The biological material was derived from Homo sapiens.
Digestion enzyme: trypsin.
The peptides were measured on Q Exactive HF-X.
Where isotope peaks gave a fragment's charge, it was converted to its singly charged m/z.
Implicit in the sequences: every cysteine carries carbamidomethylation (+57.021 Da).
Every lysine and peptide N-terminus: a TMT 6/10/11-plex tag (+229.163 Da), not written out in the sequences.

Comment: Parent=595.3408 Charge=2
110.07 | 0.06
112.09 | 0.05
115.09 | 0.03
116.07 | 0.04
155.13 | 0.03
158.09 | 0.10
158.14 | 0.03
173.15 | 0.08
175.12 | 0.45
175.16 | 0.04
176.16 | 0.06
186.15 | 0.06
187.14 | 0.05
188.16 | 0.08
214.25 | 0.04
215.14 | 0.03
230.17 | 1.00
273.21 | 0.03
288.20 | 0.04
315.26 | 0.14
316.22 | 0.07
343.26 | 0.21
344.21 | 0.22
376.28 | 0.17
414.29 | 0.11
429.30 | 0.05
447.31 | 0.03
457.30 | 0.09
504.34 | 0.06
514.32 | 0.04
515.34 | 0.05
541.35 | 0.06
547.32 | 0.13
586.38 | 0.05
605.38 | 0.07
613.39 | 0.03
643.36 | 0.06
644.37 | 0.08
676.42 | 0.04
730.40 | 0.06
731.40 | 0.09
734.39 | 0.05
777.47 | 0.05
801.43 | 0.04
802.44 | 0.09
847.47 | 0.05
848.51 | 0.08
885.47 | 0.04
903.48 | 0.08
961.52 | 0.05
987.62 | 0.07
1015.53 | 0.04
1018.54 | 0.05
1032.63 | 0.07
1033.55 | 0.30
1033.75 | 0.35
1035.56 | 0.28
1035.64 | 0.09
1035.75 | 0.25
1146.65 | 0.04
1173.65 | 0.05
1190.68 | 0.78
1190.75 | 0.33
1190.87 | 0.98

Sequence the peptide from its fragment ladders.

Precursor: m/z 595.3408; charge: 2+; neutral mass: 1188.667 Da.

The y series goes from the C-terminus, and its starting value is water plus a proton (19.018):
y1 175.12: +156.10 = R
y2 288.20: +113.08 = L/I
y? 547.32: +259.12 = a gap, left open
Last y -> MH+ (whole peptide): 642.35 = a gap, left open

b fragments, read from the N-terminus, starting with one proton (1.007):
b1 344.21: +343.20 = N with the terminal +229.16
b2 457.30: +113.09 = L/I
b3 514.32: +57.02 = G
b4 643.36: +129.04 = E
b5 730.40: +87.04 = S
b6 801.43: +71.03 = A
Step from the final b ion to the whole peptide (MH+ - H2O): 370.23 = a gap, left open

Across the two ladders, b 801.43 to the complement of y 288.20: 101.05 = T

Spectrum assigned to NLGESATLR (calc. 1188.667 Da). Caveat: nothing in these steps tells L from I.

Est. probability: 0.99
Fragment assignments:
mz,ion
230.17,whole tag
175.12,y1+
344.21,b1+
547.32,y5+
158.09,y1-NH3+
457.30,b2+
316.22,a1+
643.36,b4+
730.40,b5+
112.09,imm R-NH3
429.30,a2+
514.32,b3+
288.20,y2+
801.43,b6+